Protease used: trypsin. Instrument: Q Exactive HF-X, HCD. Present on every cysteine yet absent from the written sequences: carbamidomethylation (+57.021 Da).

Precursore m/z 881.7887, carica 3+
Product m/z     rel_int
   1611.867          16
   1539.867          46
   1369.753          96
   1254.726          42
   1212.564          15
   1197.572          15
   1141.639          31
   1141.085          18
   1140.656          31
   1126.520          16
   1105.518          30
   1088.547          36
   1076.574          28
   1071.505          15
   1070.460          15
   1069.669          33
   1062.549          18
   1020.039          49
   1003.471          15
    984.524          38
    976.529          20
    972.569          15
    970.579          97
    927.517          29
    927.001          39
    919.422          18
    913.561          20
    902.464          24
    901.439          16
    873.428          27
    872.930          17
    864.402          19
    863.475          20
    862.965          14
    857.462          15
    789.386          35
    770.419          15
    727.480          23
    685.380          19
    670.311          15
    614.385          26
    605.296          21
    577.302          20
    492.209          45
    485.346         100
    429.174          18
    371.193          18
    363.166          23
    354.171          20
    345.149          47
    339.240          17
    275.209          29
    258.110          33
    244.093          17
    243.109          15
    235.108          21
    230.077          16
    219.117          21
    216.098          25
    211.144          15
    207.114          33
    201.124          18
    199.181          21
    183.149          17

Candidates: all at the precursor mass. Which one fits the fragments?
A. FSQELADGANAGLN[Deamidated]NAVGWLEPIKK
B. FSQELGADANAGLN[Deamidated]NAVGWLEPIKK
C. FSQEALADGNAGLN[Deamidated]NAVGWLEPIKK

The peptide is FSQELADGANAGLN[Deamidated]NAVGWLEPIKK (A).

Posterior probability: 0.95
Interpreted peaks: 183.149 -> internal PI-28, 207.114 -> a2, 211.144 -> internal PI, 216.098 -> internal SQ, 230.077 -> internal N[Deamidated]N, 235.108 -> b2, 243.109 -> internal GAN, 244.093 -> internal ADG, 258.110 -> internal QE, 275.209 -> y2, 339.240 -> internal PIK, 363.166 -> b3, 371.193 -> internal QEL, 485.346 -> y4, 492.209 -> b4, 577.302 -> a5, 605.296 -> b5, 614.385 -> y5, 685.380 -> y12^2, 727.480 -> y6, 770.419 -> y14^2, 862.965 -> y16^2, 913.561 -> y7, 919.422 -> b9, 927.001 -> y18^2, 970.579 -> y8, 984.524 -> y19^2, 1020.039 -> y20^2, 1076.574 -> y21^2, 1140.656 -> y10, 1141.085 -> y22^2, 1254.726 -> y11, 1369.753 -> y12, 1539.867 -> y14